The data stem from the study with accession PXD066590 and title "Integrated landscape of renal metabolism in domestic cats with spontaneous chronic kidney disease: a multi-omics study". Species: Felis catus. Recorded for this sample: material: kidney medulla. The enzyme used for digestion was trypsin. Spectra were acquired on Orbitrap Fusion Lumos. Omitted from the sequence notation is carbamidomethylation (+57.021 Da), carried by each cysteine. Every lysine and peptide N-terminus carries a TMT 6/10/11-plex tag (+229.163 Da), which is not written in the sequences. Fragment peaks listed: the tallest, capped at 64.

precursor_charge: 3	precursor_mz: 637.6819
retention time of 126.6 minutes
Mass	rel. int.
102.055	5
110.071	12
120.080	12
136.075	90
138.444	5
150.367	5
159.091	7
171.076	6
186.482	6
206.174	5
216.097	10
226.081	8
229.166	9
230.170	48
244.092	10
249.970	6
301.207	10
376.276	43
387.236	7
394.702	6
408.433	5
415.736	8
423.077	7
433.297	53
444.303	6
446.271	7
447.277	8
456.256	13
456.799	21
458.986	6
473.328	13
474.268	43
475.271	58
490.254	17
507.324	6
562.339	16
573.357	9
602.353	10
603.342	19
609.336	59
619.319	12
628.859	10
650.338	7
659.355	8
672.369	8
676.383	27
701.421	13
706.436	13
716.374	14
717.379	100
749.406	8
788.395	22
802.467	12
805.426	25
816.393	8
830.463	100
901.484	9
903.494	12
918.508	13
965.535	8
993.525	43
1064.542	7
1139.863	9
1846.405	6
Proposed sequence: EMLNLYIENEGK
ID confidence: confident
Cleavages seen: 10 of 11 | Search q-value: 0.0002 | Protein: Heat shock 70 kDa protein 4 (HSPA4, A0ABI7ZTF3) | Residues: 610-621 | Species: Felis catus | Order taken from the database: E1-M2
Marked peaks:
102.055  imm(E)
136.075  imm(Y)
216.097  internal EN-CO
226.081  internal EN-H2O
230.170  tag ion
244.092  internal EN
376.276  y1
394.702  y5-NH3++
433.297  y2
490.254  b2
562.339  y3
603.342  b3
659.355  y4-NH3
676.383  y4
717.379  b4
788.395  y5-NH3
802.467  a5
805.426  y5
830.463  b5
901.484  y6-NH3
918.508  y6
965.535  a6
993.525  b6
1064.542  y7-NH3